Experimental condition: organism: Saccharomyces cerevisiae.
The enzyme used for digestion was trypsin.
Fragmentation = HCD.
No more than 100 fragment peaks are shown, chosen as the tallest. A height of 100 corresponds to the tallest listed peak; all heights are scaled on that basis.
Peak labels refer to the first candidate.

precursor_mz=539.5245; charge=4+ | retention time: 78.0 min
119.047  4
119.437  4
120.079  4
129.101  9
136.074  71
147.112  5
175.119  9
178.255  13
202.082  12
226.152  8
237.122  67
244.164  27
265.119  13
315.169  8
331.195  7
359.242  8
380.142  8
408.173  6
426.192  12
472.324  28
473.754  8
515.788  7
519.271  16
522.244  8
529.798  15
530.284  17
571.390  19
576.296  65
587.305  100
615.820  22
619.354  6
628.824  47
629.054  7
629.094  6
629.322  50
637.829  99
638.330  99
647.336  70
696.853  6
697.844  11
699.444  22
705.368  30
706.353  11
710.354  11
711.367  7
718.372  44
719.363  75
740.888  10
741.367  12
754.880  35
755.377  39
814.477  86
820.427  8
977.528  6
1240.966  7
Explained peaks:
- 120.079: immonium F
- 129.101: y1-H2O
- 136.074: immonium Y
- 147.112: y1
- 237.122: TY-CO internal
- 244.164: y2
- 265.119: TY internal
- 315.169: y7-H2O(2+)
- 331.195: y3
- 380.142: DTY internal
- 519.271: y5
- 529.798: b9(2+)
- 576.296: y6
- 587.305: b10(2+)
- 628.824: b11-H2O(2+)
- 629.322: y7-H2O
- 637.829: b11(2+)
- 638.330: b11(2+) M+1
- 647.336: y7
- 710.354: b12-H2O(2+)
- 718.372: y8
- 719.363: b12(2+)
- 754.880: b13(2+)
- 755.377: y15-H2O(2+)
Putative peptide: GRREEIFGLDTYAAGSTSPK [99%]
Mods: none | Elemental formula: C93H147N27O32 | Monoisotopic mass: 2154.0705 Da | Precursor error: -0.8 ppm | Intensity explained: 70% | Order not fixed by the main ion series: G1-L9, S16-T17